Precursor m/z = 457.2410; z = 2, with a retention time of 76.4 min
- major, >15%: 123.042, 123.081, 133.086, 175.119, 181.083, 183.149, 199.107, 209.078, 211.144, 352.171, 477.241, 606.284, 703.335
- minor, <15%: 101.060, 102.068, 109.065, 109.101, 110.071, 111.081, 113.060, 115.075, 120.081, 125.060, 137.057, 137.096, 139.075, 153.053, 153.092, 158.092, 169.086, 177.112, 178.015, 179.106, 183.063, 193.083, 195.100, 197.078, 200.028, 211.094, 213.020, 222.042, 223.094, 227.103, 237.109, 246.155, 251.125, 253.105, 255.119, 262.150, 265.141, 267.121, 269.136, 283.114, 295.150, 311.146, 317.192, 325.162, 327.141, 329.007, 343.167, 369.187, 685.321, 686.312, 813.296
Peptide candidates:
1. PIPEGSSAR | 99%
PTMs: none | Calculated mass: 912.4665 Da | Intensity explained: 50% | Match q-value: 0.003 | Observed mass: 912.467 Da | Peptide ends: one end was not made by the enzyme
Marked peaks: {"y1": 175.119, "y2": 246.155, "y5": 477.241, "y6": 606.284, "y7": 703.335, "y7^2": 352.171, "b2": 211.144, "y1-NH3": 158.092, "y7-H2O": 685.321, "y7-NH3": 686.312, "y7-H2O^2": 343.167, "a2": 183.149, "internal-PE-CO": 199.107, "internal-PE": 227.103}

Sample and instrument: Protein digestion was performed with trypsin. Spectra were recorded on Q Exactive HF using HCD fragmentation.